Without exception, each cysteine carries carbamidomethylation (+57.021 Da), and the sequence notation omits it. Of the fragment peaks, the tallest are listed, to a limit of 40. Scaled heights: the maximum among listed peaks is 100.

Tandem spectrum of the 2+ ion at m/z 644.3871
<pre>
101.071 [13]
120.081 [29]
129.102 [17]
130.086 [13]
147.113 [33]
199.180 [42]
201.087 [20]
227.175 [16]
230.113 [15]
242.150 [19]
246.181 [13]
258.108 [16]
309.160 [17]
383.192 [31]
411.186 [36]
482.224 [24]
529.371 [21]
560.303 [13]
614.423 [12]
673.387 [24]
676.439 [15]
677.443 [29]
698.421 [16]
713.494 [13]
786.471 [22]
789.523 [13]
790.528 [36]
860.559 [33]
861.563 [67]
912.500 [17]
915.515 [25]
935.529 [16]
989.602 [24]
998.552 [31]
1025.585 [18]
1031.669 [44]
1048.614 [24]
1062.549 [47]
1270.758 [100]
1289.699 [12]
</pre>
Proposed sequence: QEGLALFGLLVK, probability 0.99
Formula: C61H102N14O16; Calculated monoisotopic mass: 1286.7598 Da; Intensity explained: 30%; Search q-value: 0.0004; Precursor neutral mass: 1286.760 Da; Stretches of unproven order: Q1-E2, G3-L4, G8-L10
Assignments:
a1: 101.071
imm. F: 120.081
y1-H2O: 129.102
y1-NH3: 130.086
y1: 147.113
a2: 230.113
internal GLA: 242.150
y2: 246.181
b2: 258.108
b4-NH3: 411.186
b5-NH3: 482.224
y5: 529.371
y6: 676.439
y7: 789.523
y8: 860.559

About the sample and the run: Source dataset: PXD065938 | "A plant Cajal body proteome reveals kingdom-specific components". Sample from Nicotiana benthamiana. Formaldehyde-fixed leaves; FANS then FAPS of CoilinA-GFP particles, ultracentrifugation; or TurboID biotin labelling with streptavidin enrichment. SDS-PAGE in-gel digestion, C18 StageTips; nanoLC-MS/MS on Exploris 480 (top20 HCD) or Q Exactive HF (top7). Sample conditions: material: leaf nuclear fractions and isolated Cajal bodies; extract: fluorescence-activated sorted nuclei and particles, crosslink reversed; method: label-free, Orbitrap Exploris 480, top20 HCD; pooled peak list. The sample was digested using trypsin. Note that fragments of known charge are reported as if singly charged.